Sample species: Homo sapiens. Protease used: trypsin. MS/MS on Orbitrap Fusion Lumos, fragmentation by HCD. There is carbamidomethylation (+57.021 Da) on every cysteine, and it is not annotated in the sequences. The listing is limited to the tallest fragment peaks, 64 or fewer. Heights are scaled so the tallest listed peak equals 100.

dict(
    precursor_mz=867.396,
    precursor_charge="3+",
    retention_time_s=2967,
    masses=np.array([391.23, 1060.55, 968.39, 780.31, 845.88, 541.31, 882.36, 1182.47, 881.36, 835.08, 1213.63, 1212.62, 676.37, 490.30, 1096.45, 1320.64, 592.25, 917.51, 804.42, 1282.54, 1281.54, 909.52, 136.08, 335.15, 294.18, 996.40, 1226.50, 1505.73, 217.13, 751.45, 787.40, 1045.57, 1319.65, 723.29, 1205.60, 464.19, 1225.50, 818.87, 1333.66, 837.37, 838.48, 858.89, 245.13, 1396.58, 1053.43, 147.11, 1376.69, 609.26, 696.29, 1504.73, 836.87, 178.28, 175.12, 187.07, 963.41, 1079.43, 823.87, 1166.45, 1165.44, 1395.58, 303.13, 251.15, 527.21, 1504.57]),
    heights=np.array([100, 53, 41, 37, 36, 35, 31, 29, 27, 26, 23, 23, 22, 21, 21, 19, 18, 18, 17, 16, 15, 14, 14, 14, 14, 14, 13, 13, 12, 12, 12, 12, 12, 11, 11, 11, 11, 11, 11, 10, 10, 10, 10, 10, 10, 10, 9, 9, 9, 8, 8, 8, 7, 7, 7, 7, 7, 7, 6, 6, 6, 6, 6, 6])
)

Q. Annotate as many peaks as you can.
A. y1 147.11, y2 294.18, y3 391.23, y4 490.30, y6 676.37, y7 804.42, y8 917.51, y9 1045.57, y10 1205.60, y11 1319.65, b2 251.15, b5 609.26, b6 696.29, b8 882.36, b9 996.40, b10 1053.43, b10²⁺ 527.21, b11 1182.47, b12 1281.54, b13 1395.58, y7-NH3 787.40, b11-NH3 1165.44, b11-NH3 13C 1166.45, b12 13C 1282.54, y11 13C 1320.64, b13 13C 1396.58

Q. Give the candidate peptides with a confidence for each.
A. IHDQDSGENGEVNCQLQGEVPFK
Posterior probability: 99%

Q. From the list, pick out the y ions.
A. y1, y2, y3, y4, y6, y7, y8, y9, y10 and y11.